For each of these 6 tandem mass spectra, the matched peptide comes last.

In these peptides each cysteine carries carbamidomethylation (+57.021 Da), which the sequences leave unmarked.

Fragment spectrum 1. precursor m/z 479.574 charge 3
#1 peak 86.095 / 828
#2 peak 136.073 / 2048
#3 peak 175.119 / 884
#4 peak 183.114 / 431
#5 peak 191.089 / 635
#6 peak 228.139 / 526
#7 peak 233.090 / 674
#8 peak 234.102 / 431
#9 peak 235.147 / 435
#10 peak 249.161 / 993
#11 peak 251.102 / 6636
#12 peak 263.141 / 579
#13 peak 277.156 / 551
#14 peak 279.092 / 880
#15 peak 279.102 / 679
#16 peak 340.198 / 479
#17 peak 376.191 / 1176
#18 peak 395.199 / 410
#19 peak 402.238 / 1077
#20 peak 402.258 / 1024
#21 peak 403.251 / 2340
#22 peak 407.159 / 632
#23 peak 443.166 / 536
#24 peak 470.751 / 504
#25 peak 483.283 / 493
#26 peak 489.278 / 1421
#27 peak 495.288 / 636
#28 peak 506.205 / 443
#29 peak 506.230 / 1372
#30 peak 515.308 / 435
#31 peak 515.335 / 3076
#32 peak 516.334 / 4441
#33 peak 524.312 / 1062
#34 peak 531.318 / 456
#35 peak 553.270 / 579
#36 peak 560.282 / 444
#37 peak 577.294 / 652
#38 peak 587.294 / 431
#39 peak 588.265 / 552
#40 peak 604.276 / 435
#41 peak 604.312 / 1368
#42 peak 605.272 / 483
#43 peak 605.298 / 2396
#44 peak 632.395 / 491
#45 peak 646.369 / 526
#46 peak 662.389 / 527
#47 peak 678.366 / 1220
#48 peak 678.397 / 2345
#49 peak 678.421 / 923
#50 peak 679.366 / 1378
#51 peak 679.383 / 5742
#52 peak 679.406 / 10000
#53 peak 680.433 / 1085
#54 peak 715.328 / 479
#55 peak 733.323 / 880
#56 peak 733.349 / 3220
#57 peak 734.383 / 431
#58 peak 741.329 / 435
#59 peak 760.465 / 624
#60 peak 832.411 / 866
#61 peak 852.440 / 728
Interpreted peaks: {"733.349": "y6", "605.298": "b5", "489.278": "y4", "506.230": "b4", "604.312": "y5", "376.191": "y3", "175.119": "y1", "832.411": "y7", "86.095": "immonium L/I", "263.141": "b2", "588.265": "b5-NH3", "715.328": "y6-H2O", "235.147": "a2"}
Peptide candidates:
1) VYDQVVEDLNSR: 0.99
Molecular formula: C61H97N17O23
Organism: Homo sapiens
Measured neutral mass: 1435.700 Da

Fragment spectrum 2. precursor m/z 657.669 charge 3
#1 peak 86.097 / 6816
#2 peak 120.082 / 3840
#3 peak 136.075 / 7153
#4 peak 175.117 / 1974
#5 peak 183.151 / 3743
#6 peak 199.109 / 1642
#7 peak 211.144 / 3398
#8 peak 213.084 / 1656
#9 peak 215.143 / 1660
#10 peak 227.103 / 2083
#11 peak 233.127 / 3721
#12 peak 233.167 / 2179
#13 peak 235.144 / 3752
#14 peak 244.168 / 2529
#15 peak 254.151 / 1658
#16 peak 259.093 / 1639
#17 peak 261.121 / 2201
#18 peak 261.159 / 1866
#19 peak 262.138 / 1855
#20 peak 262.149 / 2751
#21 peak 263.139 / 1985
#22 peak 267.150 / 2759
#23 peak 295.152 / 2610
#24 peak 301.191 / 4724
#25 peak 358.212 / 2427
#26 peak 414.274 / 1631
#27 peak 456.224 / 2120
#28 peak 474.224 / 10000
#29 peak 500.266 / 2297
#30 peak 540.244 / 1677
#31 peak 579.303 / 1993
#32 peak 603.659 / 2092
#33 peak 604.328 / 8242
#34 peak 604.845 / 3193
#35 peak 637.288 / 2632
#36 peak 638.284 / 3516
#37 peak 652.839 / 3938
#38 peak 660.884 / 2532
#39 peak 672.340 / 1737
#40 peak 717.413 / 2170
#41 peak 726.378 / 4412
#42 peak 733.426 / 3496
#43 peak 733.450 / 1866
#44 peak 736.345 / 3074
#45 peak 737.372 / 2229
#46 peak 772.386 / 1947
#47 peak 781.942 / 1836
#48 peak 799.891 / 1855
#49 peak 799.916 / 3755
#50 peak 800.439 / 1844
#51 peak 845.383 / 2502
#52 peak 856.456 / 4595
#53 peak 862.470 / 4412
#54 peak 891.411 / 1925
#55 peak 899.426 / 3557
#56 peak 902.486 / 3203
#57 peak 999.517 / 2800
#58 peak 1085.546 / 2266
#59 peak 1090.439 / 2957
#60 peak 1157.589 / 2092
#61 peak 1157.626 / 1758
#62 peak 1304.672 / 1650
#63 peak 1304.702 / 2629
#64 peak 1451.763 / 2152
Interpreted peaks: {"474.224": "y4", "136.075": "immonium Y", "86.097": "immonium L/I", "856.456": "y15++", "726.378": "y13++", "120.082": "immonium F", "799.916": "y14++", "899.426": "y7", "736.345": "y6", "637.288": "y5", "1451.763": "y13", "772.386": "b7", "262.138": "y2", "254.151": "int GPV", "259.093": "b2"}
Peptide candidates:
1) EEIFGPVLSVYVYPDDK at M+1: 0.90
Molecular formula: C93H136N18O29
Measured neutral mass: 1969.985 Da (M+1 peak)

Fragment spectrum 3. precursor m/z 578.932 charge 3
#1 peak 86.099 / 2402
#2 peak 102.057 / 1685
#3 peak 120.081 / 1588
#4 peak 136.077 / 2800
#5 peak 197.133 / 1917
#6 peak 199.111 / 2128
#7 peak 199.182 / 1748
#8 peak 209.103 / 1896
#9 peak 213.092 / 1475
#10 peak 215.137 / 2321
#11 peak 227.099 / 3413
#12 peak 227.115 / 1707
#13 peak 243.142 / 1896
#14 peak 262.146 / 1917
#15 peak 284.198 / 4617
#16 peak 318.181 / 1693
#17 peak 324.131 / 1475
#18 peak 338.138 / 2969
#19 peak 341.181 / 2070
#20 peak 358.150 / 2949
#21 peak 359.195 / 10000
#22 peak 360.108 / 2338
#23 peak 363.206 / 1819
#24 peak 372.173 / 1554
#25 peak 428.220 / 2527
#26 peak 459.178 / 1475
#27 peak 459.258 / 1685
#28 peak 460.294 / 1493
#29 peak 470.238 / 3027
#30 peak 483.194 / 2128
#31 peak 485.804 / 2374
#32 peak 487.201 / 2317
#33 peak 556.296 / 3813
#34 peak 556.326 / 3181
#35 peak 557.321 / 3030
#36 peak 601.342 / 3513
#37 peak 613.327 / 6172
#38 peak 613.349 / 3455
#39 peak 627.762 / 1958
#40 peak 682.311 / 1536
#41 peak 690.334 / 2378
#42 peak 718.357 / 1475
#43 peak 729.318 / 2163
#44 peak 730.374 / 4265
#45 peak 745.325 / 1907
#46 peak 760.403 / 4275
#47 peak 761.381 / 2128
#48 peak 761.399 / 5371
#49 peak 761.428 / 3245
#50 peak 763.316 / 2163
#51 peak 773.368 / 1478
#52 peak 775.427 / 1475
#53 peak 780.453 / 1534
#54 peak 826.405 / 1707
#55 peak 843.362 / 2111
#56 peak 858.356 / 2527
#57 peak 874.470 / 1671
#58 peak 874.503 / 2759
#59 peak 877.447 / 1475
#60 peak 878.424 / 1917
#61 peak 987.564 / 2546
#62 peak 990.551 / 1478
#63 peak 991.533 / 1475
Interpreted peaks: {"359.195": "y3", "730.374": "y6", "858.356": "b7", "86.099": "immonium L/I", "215.137": "a2", "729.318": "b6", "341.181": "y3-H2O", "262.146": "y2", "102.057": "a1", "120.081": "immonium F", "372.173": "b3", "682.311": "y11++", "877.447": "y7"}
Peptide candidates:
1) ELEPEMEFEIEPDK: 0.90
Molecular formula: C76H115N15O29S
Organism: Homo sapiens
Measured neutral mass: 1733.774 Da

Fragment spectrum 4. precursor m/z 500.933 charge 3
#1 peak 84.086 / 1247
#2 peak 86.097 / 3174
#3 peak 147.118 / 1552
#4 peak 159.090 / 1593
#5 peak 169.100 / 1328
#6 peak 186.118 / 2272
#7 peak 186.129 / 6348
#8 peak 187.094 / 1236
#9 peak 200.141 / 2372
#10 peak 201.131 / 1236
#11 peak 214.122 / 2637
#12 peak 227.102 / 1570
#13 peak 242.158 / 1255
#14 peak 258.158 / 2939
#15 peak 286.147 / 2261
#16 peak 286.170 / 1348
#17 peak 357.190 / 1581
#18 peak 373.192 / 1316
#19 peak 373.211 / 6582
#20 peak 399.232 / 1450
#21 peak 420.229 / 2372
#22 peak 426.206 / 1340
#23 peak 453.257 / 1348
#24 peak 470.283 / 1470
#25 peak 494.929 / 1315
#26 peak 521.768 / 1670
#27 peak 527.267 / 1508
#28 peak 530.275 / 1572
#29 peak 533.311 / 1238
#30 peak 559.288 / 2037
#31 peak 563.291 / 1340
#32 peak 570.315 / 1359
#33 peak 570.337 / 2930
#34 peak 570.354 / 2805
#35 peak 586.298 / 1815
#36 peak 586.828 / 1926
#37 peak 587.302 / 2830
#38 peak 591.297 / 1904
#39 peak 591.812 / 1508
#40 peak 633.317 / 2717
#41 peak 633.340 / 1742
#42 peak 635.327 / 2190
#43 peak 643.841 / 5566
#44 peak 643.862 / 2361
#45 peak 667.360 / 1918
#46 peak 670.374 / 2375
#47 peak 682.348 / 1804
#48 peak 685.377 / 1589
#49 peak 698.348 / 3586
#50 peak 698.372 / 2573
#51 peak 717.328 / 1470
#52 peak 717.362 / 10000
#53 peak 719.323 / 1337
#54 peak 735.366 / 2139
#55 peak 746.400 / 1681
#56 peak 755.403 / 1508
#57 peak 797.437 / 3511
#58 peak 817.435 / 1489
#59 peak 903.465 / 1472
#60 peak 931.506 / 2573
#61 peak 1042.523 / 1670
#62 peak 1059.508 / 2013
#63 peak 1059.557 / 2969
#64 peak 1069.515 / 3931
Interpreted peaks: {"717.362": "y6", "373.211": "y3", "86.097": "immonium L/I", "258.158": "a2", "559.288": "y4", "667.360": "b6-H2O", "159.090": "immonium W", "685.377": "b6", "357.190": "b3", "903.465": "y8", "470.283": "b4", "494.929": "precursor-H2O+++"}
Peptide candidates:
1) WVAIQSVSAWPEK: 0.90
2) NVNIQNFHISWK at M+1: 0.05
Another sequence also explains some of the peaks.
Molecular formula: C71H105N17O19
Organism: Homo sapiens
Measured neutral mass: 1499.777 Da

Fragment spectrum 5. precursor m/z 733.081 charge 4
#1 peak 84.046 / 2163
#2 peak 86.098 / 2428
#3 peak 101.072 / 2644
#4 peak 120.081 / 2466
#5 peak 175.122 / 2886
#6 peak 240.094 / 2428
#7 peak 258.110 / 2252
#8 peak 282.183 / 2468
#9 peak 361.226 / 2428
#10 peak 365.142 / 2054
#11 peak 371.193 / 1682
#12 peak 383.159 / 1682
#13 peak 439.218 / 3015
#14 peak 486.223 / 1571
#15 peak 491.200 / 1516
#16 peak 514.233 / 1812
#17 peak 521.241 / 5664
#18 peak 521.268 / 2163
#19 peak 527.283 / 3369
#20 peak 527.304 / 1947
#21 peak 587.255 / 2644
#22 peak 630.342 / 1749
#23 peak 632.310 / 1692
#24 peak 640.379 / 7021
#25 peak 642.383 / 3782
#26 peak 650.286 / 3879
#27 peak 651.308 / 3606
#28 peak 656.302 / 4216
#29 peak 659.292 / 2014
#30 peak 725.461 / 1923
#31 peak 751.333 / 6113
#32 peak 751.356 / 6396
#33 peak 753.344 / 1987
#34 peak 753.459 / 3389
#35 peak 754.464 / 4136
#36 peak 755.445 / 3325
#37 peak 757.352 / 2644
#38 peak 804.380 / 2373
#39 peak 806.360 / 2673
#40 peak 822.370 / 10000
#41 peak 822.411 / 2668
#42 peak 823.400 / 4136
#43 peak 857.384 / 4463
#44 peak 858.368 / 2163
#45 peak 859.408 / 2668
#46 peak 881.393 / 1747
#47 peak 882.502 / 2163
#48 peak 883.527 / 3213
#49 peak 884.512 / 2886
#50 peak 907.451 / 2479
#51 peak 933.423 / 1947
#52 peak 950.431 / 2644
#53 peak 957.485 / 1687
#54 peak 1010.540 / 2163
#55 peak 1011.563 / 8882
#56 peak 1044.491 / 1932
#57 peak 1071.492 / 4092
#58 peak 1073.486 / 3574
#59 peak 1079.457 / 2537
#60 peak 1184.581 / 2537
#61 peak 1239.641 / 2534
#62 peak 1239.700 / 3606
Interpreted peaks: {"822.370": "y7", "751.333": "b6", "521.241": "y4", "650.286": "y5", "175.122": "y1", "101.072": "a1", "587.255": "b5-NH3", "950.431": "y8", "1079.457": "y9", "120.081": "immonium F", "86.098": "immonium L/I", "361.226": "y3", "804.380": "y7-H2O", "933.423": "y8-NH3", "881.393": "b7-NH3", "491.200": "b4"}
Peptide candidates:
1) QTCTLFFSWHTPLACEQATECSVR: 0.90
Molecular formula: C126H189N35O40S3
Organism: Homo sapiens
Measured neutral mass: 2928.295 Da

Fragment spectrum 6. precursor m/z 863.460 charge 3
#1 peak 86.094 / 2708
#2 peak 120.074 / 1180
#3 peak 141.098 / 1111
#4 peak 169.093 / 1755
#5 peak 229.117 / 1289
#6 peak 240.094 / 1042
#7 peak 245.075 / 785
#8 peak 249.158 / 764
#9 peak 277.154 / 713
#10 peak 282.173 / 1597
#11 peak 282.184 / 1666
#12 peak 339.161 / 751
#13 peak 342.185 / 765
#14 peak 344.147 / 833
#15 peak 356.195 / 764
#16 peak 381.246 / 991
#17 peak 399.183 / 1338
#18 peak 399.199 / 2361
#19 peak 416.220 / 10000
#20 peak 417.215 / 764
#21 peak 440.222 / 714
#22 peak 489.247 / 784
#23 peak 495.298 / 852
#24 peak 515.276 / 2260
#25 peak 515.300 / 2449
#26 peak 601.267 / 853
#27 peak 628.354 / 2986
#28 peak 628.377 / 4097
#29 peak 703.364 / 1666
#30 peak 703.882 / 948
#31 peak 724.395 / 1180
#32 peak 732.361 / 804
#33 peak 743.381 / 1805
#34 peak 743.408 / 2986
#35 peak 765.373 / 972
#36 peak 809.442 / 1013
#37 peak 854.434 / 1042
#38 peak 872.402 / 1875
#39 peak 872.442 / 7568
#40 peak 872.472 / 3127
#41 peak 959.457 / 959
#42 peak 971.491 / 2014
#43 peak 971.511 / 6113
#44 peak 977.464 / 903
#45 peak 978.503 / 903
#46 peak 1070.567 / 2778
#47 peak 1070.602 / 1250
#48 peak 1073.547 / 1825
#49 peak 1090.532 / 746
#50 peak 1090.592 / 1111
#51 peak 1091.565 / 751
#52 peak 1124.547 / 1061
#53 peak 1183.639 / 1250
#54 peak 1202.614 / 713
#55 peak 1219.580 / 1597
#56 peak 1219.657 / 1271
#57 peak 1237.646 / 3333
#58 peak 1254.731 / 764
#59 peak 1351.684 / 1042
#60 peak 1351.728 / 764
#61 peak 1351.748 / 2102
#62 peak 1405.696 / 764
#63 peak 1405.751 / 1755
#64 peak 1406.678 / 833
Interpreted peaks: {"416.220": "y4", "872.442": "y8", "971.511": "y9", "628.377": "y6", "1237.646": "b11", "743.408": "y7", "1070.567": "y10", "86.094": "immonium L/I", "515.300": "y5", "399.199": "y4-NH3", "1351.748": "y13", "1073.547": "b10-NH3", "1405.751": "b13", "229.117": "int ID", "1219.657": "b11-H2O", "1090.592": "b10", "854.434": "y8-H2O", "381.246": "int PALV", "344.147": "int VED", "732.361": "b7-NH3", "245.075": "int ED", "249.158": "a2", "277.154": "b2"}
Peptide candidates:
1) LYGSTLNIDLFPALVVEDLVPGSR: 0.90
Molecular formula: C119H190N28O36
Organism: Homo sapiens
Measured neutral mass: 2587.358 Da

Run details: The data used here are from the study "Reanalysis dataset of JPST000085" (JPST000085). The biological material was derived from Homo sapiens. Deep single-shot proteome profiling of a human induced pluripotent stem cell line using a two-meter monolithic silica C18 capillary column without prefractionation. There are no experimental groups; runs appear to be repeated analyses of three samples. Proteins were subjected to digestion with trypsin. Spectrometer: TripleTOF 5600.